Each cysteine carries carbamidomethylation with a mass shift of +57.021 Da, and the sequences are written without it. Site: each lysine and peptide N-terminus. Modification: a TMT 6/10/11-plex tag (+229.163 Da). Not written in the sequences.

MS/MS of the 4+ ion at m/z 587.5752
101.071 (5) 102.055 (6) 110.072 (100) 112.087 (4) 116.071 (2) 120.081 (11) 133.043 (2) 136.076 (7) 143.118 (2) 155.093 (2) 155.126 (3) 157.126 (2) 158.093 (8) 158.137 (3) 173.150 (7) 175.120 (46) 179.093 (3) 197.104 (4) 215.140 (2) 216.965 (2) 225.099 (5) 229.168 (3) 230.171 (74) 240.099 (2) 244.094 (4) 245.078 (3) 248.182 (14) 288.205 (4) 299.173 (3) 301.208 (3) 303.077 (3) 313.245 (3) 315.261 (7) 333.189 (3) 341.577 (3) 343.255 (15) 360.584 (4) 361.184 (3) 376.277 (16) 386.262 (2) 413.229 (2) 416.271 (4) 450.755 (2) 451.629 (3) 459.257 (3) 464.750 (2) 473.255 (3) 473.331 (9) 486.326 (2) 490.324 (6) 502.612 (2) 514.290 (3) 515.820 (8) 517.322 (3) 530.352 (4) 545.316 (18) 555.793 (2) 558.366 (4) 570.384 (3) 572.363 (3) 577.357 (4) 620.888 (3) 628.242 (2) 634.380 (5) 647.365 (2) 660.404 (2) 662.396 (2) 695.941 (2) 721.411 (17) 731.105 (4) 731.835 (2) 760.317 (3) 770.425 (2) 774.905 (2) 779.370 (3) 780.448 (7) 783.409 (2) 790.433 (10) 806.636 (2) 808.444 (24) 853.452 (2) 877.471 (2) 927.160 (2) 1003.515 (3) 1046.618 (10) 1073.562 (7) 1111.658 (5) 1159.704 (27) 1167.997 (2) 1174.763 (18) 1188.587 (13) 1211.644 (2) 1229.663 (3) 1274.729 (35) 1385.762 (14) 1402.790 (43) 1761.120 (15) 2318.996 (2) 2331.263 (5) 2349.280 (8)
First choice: IFSGSSHQDLSQKIADR
Certainty: near certain
PTMs: only the fixed ones
Monoisotopic mass: 2346.2698 Da
Error: +0.8 ppm
Matched intensity: 65%
Bond coverage: 13 of 16
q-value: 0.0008
Precursor neutral mass: 2346.272 Da
Order not fixed by the main ion series: S11-Q12, K13-I14, A15-D16
Ions assigned: {"101.071": "imm(Q)", "110.072": "imm(H)", "112.087": "imm(R-NH3)", "120.081": "imm(F)", "158.093": "y1-NH3", "175.120": "y1", "197.104": "int. SH-CO", "225.099": "int. SH", "230.171": "cleaved tag", "244.094": "int. QD", "315.261": "a1", "343.255": "b1", "361.184": "y3", "416.271": "y5^2", "473.255": "b7^2", "486.326": "int. QK", "490.324": "b2", "577.357": "b3", "634.380": "b4", "721.411": "b5", "770.425": "y11^2", "780.448": "a6", "790.433": "b6-H2O", "808.444": "b6", "1046.618": "y7", "1073.562": "b8", "1159.704": "y8", "1188.587": "b9", "1274.729": "y9", "1385.762": "y10-NH3", "1402.790": "y10"}

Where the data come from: The specimen is from Homo sapiens. Conditions of this sample: strain: iPSC line with NKX2-1 GFP and SFTPC tdTomato reporters; material: iPSC-derived alveolar epithelial type 2 cells; genotype: doxycycline-inducible KRAS G12D in AAVS1; extract: whole proteome; tmt mix: doxycycline vs vehicle. For digestion, trypsin was used. Spectrometer: Q Exactive HF-X. Peaks come from MaxQuant's processed lists, in which most multiply charged fragments are given as 1+.